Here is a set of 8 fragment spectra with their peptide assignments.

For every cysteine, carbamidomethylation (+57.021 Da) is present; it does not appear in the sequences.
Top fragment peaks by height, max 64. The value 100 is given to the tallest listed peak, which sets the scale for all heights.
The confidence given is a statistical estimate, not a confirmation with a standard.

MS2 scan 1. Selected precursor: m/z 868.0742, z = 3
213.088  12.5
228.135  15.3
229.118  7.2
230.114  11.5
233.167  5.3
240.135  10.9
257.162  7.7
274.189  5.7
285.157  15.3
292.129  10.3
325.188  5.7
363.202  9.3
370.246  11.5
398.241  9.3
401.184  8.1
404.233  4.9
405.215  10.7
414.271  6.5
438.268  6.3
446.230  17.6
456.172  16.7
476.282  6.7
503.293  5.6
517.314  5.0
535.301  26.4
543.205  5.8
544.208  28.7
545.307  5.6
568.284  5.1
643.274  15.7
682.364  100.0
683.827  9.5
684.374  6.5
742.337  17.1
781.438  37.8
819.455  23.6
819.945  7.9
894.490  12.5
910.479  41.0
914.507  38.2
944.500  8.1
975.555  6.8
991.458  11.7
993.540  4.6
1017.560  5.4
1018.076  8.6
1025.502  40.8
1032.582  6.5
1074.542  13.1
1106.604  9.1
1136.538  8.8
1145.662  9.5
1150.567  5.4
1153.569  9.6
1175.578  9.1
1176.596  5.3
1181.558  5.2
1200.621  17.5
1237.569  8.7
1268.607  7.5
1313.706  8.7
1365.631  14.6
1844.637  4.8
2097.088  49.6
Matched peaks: 274.19 (y2 +VR), 535.30 (y4 +NF), 682.36 (y5 +F), 781.44 (y6 +V), 910.48 (y7 +E), 1025.50 (y8 +D), 1153.57 (y9 +Q), 1268.61 (y10 +D), 1365.63 (y11 +P), 228.14 (b3 +GIG), 285.16 (b4 +G), 398.24 (b5 +I), 545.31 (b6 +F), 1237.57 (b12), 257.16 (y2-NH3), 404.23 (y3-NH3), 1136.54 (y9-NH3), 568.28 (y9-H2O++), 370.25 (a5), 517.31 (a6), 213.09 (internal PD), 229.12 (internal DL), 456.17 (internal PDQD)
Assignment: GIGGIFFDDLDSPDQDEVFNFVR
Estimated confidence: 99%
Other possibilities: none found

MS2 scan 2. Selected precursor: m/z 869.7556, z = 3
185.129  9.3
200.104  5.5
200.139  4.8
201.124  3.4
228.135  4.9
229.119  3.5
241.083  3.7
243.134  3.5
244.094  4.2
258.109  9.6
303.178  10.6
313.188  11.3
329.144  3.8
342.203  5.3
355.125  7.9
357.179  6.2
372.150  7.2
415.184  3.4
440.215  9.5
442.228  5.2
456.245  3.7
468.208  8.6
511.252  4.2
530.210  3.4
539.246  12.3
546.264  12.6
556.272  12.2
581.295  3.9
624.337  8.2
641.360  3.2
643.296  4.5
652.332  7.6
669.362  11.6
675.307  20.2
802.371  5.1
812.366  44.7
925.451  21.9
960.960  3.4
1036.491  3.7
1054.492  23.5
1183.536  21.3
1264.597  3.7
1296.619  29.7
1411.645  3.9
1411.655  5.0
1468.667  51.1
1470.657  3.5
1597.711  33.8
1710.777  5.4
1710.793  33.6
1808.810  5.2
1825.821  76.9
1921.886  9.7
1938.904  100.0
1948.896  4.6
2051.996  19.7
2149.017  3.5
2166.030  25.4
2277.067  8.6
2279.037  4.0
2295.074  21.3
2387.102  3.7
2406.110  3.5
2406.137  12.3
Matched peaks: 303.18 (y2 +QR), 546.26 (y4 +NE), 675.31 (y5 +E), 812.37 (y6 +H), 925.45 (y7 +L), 1054.49 (y8 +E), 1183.54 (y9 +E), 1296.62 (y10 +L), 1411.65 (y11 +D), 1468.67 (y12 +G), 1597.71 (y13 +E), 1710.79 (y14 +L), 1825.82 (y15 +D), 1938.90 (y16 +I), 2052.00 (y17 +I), 2166.03 (y18 +N), 2295.07 (y19 +E), 185.13 (b2 +LA), 313.19 (b3 +Q), 442.23 (b4 +E), 556.27 (b5 +N), 669.36 (b6 +I), 1808.81 (y15-NH3), 1921.89 (y16-NH3), 960.96 (y16-H2O++), 2149.02 (y18-NH3), 2277.07 (y19-H2O), 2406.11 (y20-NH3), 539.25 (b5-NH3), 652.33 (b6-NH3), 641.36 (a6), 200.10 (internal AQ), 200.14 (internal NI-CO), 201.12 (internal ID-CO), 228.14 (internal NI), 229.12 (internal ID), 243.13 (internal LE), 244.09 (internal EN), 258.11 (internal QE), 329.14 (internal AQE), 342.20 (internal IID), 357.18 (internal ENI), 372.15 (internal QEN), 415.18 (internal DLEG), 456.25 (internal NIID)
Assignment: LAQENIIDLEGDLEELHENEQR
Estimated confidence: 99%
Other possibilities: none found

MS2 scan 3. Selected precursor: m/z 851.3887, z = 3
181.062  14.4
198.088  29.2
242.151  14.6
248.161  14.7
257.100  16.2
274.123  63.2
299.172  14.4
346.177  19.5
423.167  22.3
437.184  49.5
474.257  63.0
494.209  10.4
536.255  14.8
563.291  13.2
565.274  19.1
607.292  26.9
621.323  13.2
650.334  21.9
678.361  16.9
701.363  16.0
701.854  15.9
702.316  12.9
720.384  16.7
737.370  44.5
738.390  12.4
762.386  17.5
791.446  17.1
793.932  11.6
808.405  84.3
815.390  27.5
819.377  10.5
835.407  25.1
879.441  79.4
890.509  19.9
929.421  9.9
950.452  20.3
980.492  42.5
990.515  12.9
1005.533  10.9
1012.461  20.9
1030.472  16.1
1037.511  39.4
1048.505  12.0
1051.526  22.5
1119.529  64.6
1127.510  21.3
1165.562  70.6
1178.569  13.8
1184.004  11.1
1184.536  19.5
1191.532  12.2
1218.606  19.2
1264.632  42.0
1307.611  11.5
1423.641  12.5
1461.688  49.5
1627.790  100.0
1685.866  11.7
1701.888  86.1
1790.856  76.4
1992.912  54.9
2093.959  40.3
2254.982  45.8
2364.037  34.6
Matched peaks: 565.27 (y4), 678.36 (y5 +L), 791.45 (y6 +L), 890.51 (y7 +V), 1005.53 (y8 +D), 1165.56 (y9 +C), 1264.63 (y10 +V), 1627.79 (y13 +PEH), 1790.86 (y14 +Y), 1992.91 (y16 +SD), 2093.96 (y17 +T), 1127.51 (y18++ +C), 1191.53 (y19++ +Q), 299.17 (b3 +AVQ), 2364.04 (y19-H2O)
Assignment: AVQCTSDYPEHVCDVLLNFER
Estimated confidence: 99%
Other possibilities: none found
Likely co-fragmented peptide: LCYVALDFEQEM(ox)GTAASSSSLEK (3+, m/z 851.39): 274.12 (b2), 437.18 (b3), 536.26 (b4), 607.29 (b5), 650.33 (y6), 737.37 (y7), 808.41 (y8), 835.41 (b7), 879.44 (y9), 980.49 (y10), 1037.51 (y11)

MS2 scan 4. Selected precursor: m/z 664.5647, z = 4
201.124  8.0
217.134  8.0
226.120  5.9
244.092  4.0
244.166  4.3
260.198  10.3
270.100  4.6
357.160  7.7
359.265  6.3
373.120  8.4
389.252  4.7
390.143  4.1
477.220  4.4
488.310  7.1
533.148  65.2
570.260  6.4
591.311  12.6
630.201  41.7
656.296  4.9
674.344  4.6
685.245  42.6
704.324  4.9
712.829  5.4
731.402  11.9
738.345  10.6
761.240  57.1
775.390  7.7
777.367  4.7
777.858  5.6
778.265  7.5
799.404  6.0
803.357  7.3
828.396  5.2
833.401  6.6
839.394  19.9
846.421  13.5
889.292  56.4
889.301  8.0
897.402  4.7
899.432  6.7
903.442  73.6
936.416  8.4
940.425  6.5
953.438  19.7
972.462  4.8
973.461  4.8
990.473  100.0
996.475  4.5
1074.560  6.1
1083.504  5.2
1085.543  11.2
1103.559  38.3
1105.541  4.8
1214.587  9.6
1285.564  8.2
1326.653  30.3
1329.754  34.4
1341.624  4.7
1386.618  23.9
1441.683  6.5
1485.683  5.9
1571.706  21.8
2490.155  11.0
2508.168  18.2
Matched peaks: 389.25 (y3 +NKK), 591.31 (y5 +SD), 738.35 (y6 +M(ox)), 839.39 (y7 +T), 953.44 (y8 +N), 477.22 (y8++), 2508.17 (y22), 803.36 (b7), 570.26 (b10++ +AHQ), 674.34 (y6-CH4SO), 775.39 (y7-CH4SO), 936.42 (y8-NH3), 2490.16 (y22-H2O), 1571.71 (b14-H2O), 217.13 (a2)
Assignment: FPQDSLDAHQFTTTINTM(ox)SDNKK
Estimated confidence: 90%
Other possibilities: none found

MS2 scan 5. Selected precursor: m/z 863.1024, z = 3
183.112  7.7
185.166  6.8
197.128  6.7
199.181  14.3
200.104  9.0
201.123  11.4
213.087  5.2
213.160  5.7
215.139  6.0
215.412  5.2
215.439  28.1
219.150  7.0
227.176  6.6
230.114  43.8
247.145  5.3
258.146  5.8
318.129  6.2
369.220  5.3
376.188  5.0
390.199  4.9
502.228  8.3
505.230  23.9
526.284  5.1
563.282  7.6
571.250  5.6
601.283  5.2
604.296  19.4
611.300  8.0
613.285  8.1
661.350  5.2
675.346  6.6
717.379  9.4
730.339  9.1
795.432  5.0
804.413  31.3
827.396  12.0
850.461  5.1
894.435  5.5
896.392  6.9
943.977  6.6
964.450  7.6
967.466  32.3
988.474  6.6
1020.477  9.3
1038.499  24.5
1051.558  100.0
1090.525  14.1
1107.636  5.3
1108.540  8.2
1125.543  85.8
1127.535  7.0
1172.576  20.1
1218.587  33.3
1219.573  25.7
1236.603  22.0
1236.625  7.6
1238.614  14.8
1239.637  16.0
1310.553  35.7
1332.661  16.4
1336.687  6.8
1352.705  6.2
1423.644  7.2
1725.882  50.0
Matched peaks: 390.20 (y3 +QDK), 505.23 (y4 +D), 604.30 (y5 +V), 717.38 (y6 +L), 804.41 (y7 +S), 967.47 (y8 +Y), 1038.50 (y9 +A), 1125.54 (y10 +S), 563.28 (y10++), 1238.61 (y11 +I), 1108.54 (b10), 1236.60 (b11 +Q), 675.35 (b12++ +L), 611.30 (y11-NH3++), 1020.48 (b9-NH3), 1090.53 (b10-H2O), 1218.59 (b11-H2O), 1219.57 (b11-NH3), 1332.66 (b12-NH3), 183.11 (internal IS-H2O), 185.17 (internal LV-CO), 197.13 (internal TL-H2O), 199.18 (internal LI-CO), 200.10 (internal AQ), 201.12 (internal IS), 213.16 (internal LV), 215.14 (internal TL), 227.18 (internal LI)
Assignment: QNTNDIHTLAQLISAYSLVDQDK
Estimated confidence: 98%
Other possibilities: none found

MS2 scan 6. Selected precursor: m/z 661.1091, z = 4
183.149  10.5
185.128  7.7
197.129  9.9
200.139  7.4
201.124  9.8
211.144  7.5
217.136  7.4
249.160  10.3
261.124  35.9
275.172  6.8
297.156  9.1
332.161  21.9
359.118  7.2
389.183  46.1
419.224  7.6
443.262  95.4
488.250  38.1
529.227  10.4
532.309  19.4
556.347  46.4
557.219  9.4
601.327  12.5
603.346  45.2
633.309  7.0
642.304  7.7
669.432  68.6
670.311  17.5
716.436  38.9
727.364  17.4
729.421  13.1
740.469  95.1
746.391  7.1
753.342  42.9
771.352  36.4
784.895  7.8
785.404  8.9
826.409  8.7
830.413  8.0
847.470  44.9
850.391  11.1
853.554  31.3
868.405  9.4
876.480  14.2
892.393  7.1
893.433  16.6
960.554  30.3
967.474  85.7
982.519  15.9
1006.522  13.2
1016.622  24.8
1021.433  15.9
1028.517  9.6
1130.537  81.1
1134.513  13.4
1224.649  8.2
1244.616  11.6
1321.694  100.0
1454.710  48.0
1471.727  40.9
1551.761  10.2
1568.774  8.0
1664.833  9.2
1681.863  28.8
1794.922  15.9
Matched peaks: 419.22 (y4), 532.31 (y5 +L), 603.35 (y6 +A), 716.44 (y7 +L), 847.47 (y8 +M), 960.55 (y9 +L), 1471.73 (b14), 1568.77 (b15 +P), 784.90 (b15++), 1681.86 (b16 +L), 201.12 (y2-NH3), 982.52 (b10-H2O), 1224.65 (b12-NH3), 1454.71 (b14-NH3), 727.36 (b14-H2O++), 1551.76 (b15-NH3), 1664.83 (b16-NH3), 200.14 (a2), 359.12 (internal QDD), 785.40 (b15++ isotope)
Assignment: QVGHHIGALSIQDDPLLMLALNSAK
Estimated confidence: 90%
Other possibilities: none found

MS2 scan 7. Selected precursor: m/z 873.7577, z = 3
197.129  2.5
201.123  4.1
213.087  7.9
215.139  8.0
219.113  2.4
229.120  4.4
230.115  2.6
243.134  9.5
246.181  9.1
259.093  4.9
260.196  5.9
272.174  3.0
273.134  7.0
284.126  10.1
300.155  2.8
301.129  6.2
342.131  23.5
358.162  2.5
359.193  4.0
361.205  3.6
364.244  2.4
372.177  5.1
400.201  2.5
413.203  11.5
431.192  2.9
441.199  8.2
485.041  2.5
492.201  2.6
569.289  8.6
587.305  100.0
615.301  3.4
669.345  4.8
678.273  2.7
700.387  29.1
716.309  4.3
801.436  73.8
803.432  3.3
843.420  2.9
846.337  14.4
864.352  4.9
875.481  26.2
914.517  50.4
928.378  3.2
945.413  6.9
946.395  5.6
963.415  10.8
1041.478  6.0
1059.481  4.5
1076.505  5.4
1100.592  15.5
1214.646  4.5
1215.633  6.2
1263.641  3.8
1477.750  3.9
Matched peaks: 246.18 (y2 +VK), 361.21 (y3 +D), 587.31 (y5 +PE), 700.39 (y6 +L), 801.44 (y7 +T), 914.52 (y8 +L), 1100.59 (y9 +W), 1214.65 (y10 +N), 678.27 (b6), 864.35 (b7 +W), 963.42 (b8 +V), 1076.51 (b9 +I), 569.29 (y5-H2O), 213.09 (b2-H2O), 284.13 (b3-H2O), 431.19 (b4-H2O), 846.34 (b7-H2O), 945.41 (b8-H2O), 946.40 (b8-NH3), 1059.48 (b9-NH3), 197.13 (internal LT-H2O), 215.14 (internal LT), 219.11 (internal AF), 243.13 (internal IE), 259.09 (internal EE), 273.13 (internal NW-CO), 301.13 (internal NW), 342.13 (internal PED), 372.18 (internal IEE), 400.20 (internal NWV), 441.20 (internal PEDV)
Assignment: ETAFDNWVIEEANWLTLPEDVK
Estimated confidence: 99%
Other possibilities: none found

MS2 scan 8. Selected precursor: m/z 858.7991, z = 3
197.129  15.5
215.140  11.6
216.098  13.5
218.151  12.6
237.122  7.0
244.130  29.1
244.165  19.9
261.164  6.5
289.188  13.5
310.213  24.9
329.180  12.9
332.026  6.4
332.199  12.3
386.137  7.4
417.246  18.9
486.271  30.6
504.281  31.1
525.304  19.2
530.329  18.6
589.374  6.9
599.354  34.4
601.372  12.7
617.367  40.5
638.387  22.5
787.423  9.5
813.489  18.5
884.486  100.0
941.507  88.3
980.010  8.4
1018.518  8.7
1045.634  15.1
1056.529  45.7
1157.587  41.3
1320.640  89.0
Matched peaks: 218.15 (y2 +AK), 289.19 (y3 +A), 417.25 (y4 +Q), 530.33 (y5 +L), 601.37 (y6 +A), 884.49 (y9 +PGE), 941.51 (y10 +G), 1056.53 (y11 +D), 1157.59 (y12 +T), 1320.64 (y13 +Y), 244.13 (b3 +TAA), 504.28 (b5 +FL), 617.37 (b6 +L), 813.49 (b8 +PV), 486.27 (b5-H2O), 599.35 (b6-H2O), 589.37 (a6), 197.13 (internal PV), 216.10 (internal SQ), 310.21 (internal LPV), 329.18 (internal LSQ), 332.20 (internal AFL), 525.30 (internal PVLSQ), 638.39 (internal PVLSQI)
Assignment: TAAFLLPVLSQIYTDGPGEALQAAK
Estimated confidence: 99%
Other possibilities: none found

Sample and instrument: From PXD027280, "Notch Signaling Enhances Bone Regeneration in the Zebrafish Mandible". Sample source (organism): Danio rerio. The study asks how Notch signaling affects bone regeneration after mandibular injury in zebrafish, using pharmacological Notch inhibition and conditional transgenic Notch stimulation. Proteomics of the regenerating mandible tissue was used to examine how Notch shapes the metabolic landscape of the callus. Homogenized mandible tissue protein (200 µg) digested by FASP with LysC and trypsin, C18 desalted; nanoUPLC 180 min reversed-phase gradient on Q Exactive HF, positive ESI, Top15 data-dependent HCD. Proteins were digested with trypsin. Acquisition was done on Q Exactive HF. These are deconvoluted peaks, so an ion of higher charge, the precursor included, can appear at its 1+ m/z.